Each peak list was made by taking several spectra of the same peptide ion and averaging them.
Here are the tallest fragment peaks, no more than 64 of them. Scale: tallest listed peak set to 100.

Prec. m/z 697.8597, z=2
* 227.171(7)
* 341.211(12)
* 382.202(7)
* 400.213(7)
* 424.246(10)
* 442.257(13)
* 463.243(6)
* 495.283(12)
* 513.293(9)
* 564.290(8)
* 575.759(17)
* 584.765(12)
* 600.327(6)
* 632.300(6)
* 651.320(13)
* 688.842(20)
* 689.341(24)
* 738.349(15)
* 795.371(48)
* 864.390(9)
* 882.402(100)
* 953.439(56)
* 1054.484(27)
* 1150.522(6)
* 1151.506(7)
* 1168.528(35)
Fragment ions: b2 227.17, b3 341.21, int INTA 400.21, b4-H2O 424.25, b4 442.26, y5 463.24, b5-H2O 495.28, b5 513.29, y6 564.29, y13-H2O++ 575.76, y13++ 584.77, b6 600.33, y14-H2O++ 632.30, y7 651.32, prec-H2O++ 688.84, prec-NH3++ 689.34, y8 738.35, y9 795.37, y10-H2O 864.39, y10 882.40, y11 953.44, y12 1054.48, y13-H2O 1150.52, y13-NH3 1151.51, y13 1168.53
Leading candidate: LINTASGSSTSASAK
ID confidence: 99%
PTMs: none
Calculated mass: 1393.7049 Da
Bond coverage: 9 of 14
Order not fixed by the main ion series: S11-K15

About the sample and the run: organism=Zea mays. Fragmentation: CID.